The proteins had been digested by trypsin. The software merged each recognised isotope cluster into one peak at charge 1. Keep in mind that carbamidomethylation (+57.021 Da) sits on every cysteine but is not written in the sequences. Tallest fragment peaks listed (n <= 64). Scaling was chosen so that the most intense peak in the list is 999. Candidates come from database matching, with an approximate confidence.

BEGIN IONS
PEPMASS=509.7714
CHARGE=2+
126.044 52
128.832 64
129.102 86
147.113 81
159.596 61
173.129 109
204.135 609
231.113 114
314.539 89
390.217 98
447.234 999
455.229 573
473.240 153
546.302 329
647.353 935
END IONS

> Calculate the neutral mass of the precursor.
Multiplying (m/z − 1.00728) by 2 gives a neutral mass of 1017.528 Da.

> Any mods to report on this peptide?
Yes, this peptide carries cyclisation to pyroglutamate on the N-terminus.

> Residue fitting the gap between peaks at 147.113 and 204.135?
The spacing comes out at 57.022. That corresponds to glycine (G), residue mass 57.021.

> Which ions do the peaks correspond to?
  147.113 y1
  204.135 y2
  390.217 y3
  447.234 y4
  546.302 y5
  647.353 y6
  473.240 b4
  129.102 y1-H2O
  455.229 b4-H2O
  231.113 a2

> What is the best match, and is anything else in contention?
(pyro)-QFITVGWGK
Probability: 99%

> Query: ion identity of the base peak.
mz=447.234; ion=y4; description=the last 4 residues (GWGK), charge 1+

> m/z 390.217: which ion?
The ion y3 accounts for m/z 390.217: the last 3 residues (WGK), charge 1+.

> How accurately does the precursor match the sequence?
Against the calculated m/z of 509.7715, the error is -0.1 ppm.

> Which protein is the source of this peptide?
Elongator complex protein 1 (SFRICE_005014, A0A2H1VLT3, Spodoptera frugiperda), residues 647 to 655 (other genes whose proteins hold it: 2).